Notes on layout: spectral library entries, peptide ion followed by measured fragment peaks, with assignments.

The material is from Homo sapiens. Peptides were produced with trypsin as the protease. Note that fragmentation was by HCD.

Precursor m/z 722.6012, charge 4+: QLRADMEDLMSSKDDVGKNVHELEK
129.102	100	y1-H2O
130.086	13	y1-NH3
136.076	6	?
147.112	30	y1
173.128	13	?
175.119	13	?
176.038	7	?
197.128	6	?
201.123	9	?
215.138	11	?
216.134	5	?
226.118	9	?
230.150	6	?
240.135	8	?
244.165	33	?
248.160	24	?
253.093	6	?
258.145	8	y2-H2O
261.127	8	?
261.156	8	?
276.156	6	y2
282.182	6	?
289.122	6	?
294.145	5	?
312.156	5	?
347.230	7	?
383.681	8	?
389.238	12	y3
393.216	6	?
411.226	6	?
439.193	15	?
448.275	11	?
449.704	9	?
488.256	8	?
497.242	6	?
497.744	7	?
499.241	12	?
506.242	10	?
518.281	13	y4
523.782	6	?
533.219	11	?
540.757	16	?
549.762	14	?
551.355	12	?
554.302	13	?
555.777	13	?
562.292	5	y15³⁺
562.627	6	y15³⁺ isotope
586.331	11	?
587.782	7	?
602.353	7	?
617.295	13	?
632.292	5	?
637.292	15	b11-NH3²⁺
655.340	21	y5
658.362	7	?
662.343	7	?
689.346	12	?
689.860	46	?
690.352	18	?
691.858	6	y12²⁺
700.340	8	?
702.358	5	?
704.374	6	?
706.612	9	?
706.863	6	?
712.861	9	?
713.358	11	?
713.871	17	?
754.418	7	y6
755.907	7	y13²⁺
758.349	5	?
761.385	7	?
764.331	10	?
770.388	6	?
784.361	15	?
799.412	12	y14²⁺
799.929	8	?
817.416	7	?
833.939	14	?
842.928	41	y15²⁺
843.445	26	?
868.467	11	y7
883.974	8	?
886.448	5	?
898.423	30	?
914.453	5	?
969.502	8	?
997.500	10	?
1006.577	6	?
1008.423	6	?
1053.571	12	y9
1056.582	5	?
1069.526	9	?
1080.539	15	?
1098.549	10	?
1182.608	6	?
1197.624	13	?
1296.657	5	?
1298.670	6	?
Est. probability: 0.99